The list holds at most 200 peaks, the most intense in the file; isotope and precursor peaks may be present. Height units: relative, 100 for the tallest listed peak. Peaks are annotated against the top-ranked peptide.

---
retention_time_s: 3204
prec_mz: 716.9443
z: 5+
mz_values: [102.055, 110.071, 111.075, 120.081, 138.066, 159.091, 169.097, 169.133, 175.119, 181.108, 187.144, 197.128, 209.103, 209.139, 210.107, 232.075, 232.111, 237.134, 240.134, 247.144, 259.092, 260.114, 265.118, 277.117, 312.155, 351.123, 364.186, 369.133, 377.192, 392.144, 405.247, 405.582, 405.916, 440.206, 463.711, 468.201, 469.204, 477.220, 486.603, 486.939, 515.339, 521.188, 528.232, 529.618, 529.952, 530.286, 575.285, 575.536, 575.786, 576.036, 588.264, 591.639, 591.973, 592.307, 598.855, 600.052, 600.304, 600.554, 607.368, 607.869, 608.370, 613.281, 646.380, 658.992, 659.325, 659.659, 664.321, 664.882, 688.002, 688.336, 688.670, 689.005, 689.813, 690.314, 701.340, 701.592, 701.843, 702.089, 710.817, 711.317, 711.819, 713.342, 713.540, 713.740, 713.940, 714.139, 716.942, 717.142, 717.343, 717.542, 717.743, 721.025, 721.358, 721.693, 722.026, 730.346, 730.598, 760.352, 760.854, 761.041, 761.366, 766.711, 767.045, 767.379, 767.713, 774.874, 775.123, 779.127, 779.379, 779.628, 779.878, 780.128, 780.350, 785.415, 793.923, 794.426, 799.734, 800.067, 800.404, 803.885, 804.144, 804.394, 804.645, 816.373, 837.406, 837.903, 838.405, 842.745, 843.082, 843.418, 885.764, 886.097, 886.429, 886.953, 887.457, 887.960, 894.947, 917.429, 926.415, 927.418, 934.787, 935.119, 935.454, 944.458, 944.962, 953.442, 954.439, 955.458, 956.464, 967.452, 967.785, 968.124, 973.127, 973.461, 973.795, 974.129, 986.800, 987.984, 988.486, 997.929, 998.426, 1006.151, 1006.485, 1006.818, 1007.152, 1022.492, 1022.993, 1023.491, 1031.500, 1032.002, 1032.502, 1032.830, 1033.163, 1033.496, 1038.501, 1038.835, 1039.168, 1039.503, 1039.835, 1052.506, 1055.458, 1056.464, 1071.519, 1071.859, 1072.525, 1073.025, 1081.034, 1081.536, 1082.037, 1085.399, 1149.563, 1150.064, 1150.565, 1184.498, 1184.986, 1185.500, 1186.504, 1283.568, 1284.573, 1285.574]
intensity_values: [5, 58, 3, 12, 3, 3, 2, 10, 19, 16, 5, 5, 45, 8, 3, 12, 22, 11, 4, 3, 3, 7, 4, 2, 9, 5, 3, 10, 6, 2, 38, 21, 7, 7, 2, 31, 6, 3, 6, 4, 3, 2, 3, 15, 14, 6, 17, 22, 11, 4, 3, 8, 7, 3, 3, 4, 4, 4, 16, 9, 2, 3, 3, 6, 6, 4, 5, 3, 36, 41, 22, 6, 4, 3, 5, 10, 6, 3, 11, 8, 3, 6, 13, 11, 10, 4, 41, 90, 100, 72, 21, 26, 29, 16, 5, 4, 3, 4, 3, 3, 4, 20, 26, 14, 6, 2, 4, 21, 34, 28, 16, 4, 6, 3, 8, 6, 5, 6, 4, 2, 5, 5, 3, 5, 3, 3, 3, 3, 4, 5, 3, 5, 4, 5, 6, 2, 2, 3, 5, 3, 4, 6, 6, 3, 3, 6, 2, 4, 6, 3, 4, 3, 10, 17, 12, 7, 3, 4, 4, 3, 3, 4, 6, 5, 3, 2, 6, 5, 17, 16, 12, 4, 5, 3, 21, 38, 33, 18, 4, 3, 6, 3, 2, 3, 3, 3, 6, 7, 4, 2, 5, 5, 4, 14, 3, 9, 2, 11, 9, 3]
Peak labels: 175.12 is y1 +R | 515.34 is y4 +AIR | 646.38 is y5 +M | 607.37 is y10++ | 405.25 is y10+++ | 664.88 is y11++ +D | 486.60 is y12+++ +E | 793.92 is y13++ +E | 529.62 is y13+++ | 886.95 is y15++ +AD | 591.64 is y15+++ | 987.98 is y17++ +SN(+0.98) | 658.99 is y17+++ | 1031.50 is y18++ +S | 688.00 is y18+++ | 1081.03 is y19++ +V | 721.03 is y19+++ | 1149.56 is y20++ +H | 766.71 is y20+++ | 799.73 is y21+++ +V | 842.75 is y22+++ +E | 885.76 is y23+++ +E | 934.79 is y24+++ +F | 973.13 is y25+++ +D | 1006.15 is y26+++ +V | 1038.50 is y27+++ +P | 1071.52 is y28+++ +V | 209.10 is b2 +HA | 369.13 is b3 +C(+57.02) | 468.20 is b4 +V | 664.32 is b6 +PV | 926.42 is b8 +DF | 463.71 is b8++ | 1055.46 is b9 +E | 528.23 is b9++ | 1184.50 is b10 +E | 1283.57 is b11 +V | 710.82 is b12++ +H | 760.35 is b13++ +V | 997.93 is b18++ | 598.86 is y10-NH3++ | 785.42 is y13-NH3++ | 1022.49 is y18-H2O++ | 1022.99 is y18-NH3++ | 1072.53 is y19-NH3++ | 351.12 is b3-H2O | 181.11 is a2 | 440.21 is a4 | 713.34 is parent-H2O^5 | 713.54 is parent-NH3^5 | 716.94 is parent^5 | 169.13 is VP-CO internal | 197.13 is VP internal | 209.14 is VH-CO internal | 232.08 is AC(+57.02) internal | 237.13 is VH internal | 259.09 is EE internal | 277.12 is FE internal | 312.16 is PVD internal | 392.14 is DFE internal | 521.19 is DFEE internal | 588.26 is PVDFE internal | 102.06 is E immonium | 110.07 is H immonium | 120.08 is F immonium | 111.08 is H immonium iso1 | 210.11 is b2 iso1 | 405.58 is y10+++ iso1 | 405.92 is y10+++ iso2 | 469.20 is b4 iso1 | 486.94 is y12+++ iso1 | 529.95 is y13+++ iso1 | 530.29 is y13+++ iso2 | 591.97 is y15+++ iso1 | 592.31 is y15+++ iso2 | 607.87 is y10++ iso1 | 608.37 is y10++ iso2 | 659.33 is y17+++ iso1 | 659.66 is y17+++ iso2 | 688.34 is y18+++ iso1 | 688.67 is y18+++ iso2 | 689.01 is y18+++ iso3 | 711.32 is b12++ iso1 | 711.82 is b12++ iso2 | 713.74 is parent-NH3^5 iso1 | 713.94 is parent-NH3^5 iso2 | 714.14 is parent-NH3^5 iso3 | 717.14 is parent^5 iso1 | 717.34 is parent^5 iso2 | 717.54 is parent^5 iso3 | 721.36 is y19+++ iso1 | 721.69 is y19+++ iso2 | 722.03 is y19+++ iso3 | 760.85 is b13++ iso1 | 767.05 is y20+++ iso1 | 767.38 is y20+++ iso2 | 767.71 is y20+++ iso3 | 794.43 is y13++ iso1 | 800.07 is y21+++ iso1 | 800.40 is y21+++ iso2 | 843.08 is y22+++ iso1 | 843.42 is y22+++ iso2 | 886.10 is y23+++ iso1 | 886.43 is y23+++ iso2 | 887.46 is y15++ iso1 | 887.96 is y15++ iso2 | 927.42 is b8 iso1 | 935.12 is y24+++ iso1 | 935.45 is y24+++ iso2 | 973.46 is y25+++ iso1 | 973.80 is y25+++ iso2 | 974.13 is y25+++ iso3 | 988.49 is y17++ iso1 | 998.43 is b18++ iso1 | 1006.49 is y26+++ iso1 | 1006.82 is y26+++ iso2 | 1007.15 is y26+++ iso3 | 1023.49 is y18-NH3++ iso1 | 1032.00 is y18++ iso1 | 1032.50 is y18++ iso2 | 1038.84 is y27+++ iso1 | 1039.17 is y27+++ iso2 | 1039.50 is y27+++ iso3 | 1056.46 is b9 iso1 | 1071.86 is y28+++ iso1 | 1073.03 is y19-NH3++ iso1 | 1081.54 is y19++ iso1 | 1082.04 is y19++ iso2 | 1150.06 is y20++ iso1 | 1150.57 is y20++ iso2 | 1185.50 is b10 iso1 | 1186.50 is b10 iso2 | 1284.57 is b11 iso1 | 1285.57 is b11 iso2
Proposed sequence: HAC(+57.02)VPVDFEEVHVSSN(+0.98)ADEEDIRNAIMAIRR
Probability: 0.98
Also possible: n/a
Formula: C150H238N46O52S2 | Calculated mass: 3579.6835 Da | Mass error: +0.5 ppm | Matched intensity: 79% | Cleavages seen: 21 of 30 | From protein: Isocitrate dehydrogenase [NAD] subunit gamma, mitochondrial (IDH3G, P51553) | Position in protein: 79-109 | Measured neutral mass: 3579.685 Da | Residues the ladder does not order: H1-A2, S15-N16, A17-D18, I22-I26, A28-R30

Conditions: Sample species: Homo sapiens. Sample conditions: material: right atrium biopsy; clinical group: mitral valve regurgitation; fraction: 3. The protease used was trypsin. Spectra were acquired by HCD fragmentation; the instrument was Q Exactive.